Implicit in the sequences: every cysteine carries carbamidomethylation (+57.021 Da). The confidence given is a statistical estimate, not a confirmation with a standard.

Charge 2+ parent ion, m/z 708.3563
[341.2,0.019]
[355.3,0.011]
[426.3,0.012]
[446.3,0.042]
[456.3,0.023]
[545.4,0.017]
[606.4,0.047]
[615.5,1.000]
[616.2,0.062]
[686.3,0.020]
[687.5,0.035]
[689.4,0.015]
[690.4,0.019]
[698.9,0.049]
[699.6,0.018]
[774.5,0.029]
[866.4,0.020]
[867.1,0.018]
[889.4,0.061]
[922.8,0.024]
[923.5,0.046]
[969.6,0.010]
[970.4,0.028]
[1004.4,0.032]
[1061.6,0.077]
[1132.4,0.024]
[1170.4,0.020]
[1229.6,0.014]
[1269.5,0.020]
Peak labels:
446.3: y4
606.4: y13-H2O^2+
615.5: y13^2+
687.5: y7
774.5: y8
889.4: y9
970.4: b11
1004.4: y10
1061.6: y11
1132.4: y12
1170.4: b13
1269.5: b14
Peptide: DAPAGDDSAAVTVVK (confidence 0.99)
Mods: none; Chemical formula: C59H98N16O24; Theoretical neutral mass: 1414.6940 Da; Error: +2.9 ppm; Matched intensity: 78%; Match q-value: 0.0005; Protein match: D-methionine-binding lipoprotein MetQ (metQ, A0A136WEB0); Residues: 34-48; Species: Anaerotignum neopropionicum; Measured neutral mass: 1414.698 Da; Residues the ladder does not order: D1-A2, A9-V11, T12-V13

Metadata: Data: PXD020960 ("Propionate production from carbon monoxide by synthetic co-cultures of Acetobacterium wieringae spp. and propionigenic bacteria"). The study's record names Acetobacterium wieringae and Anaerotignum neopropionicum DSM 3847. Experimental condition: strain: Acetobacterium wieringae strain JM + Anaerotignum neopropionicum DSM 3847; material: cell pellet; treatment: carbon monoxide with 20 mM acetate; medium: basal medium with 1 mM formate, 0.1 g/L yeast extract, 20 mM acetate, CO/N2/CO2 (50:30:20) headspace; time: day 15; extract: SDS lysate, in-gel trypsin digest; fraction: gel slice 3. The protein sample was treated with trypsin for digestion. Spectra were acquired by CID fragmentation; the instrument was LTQ Orbitrap. Fragment m/z values are accurate only to about 0.5.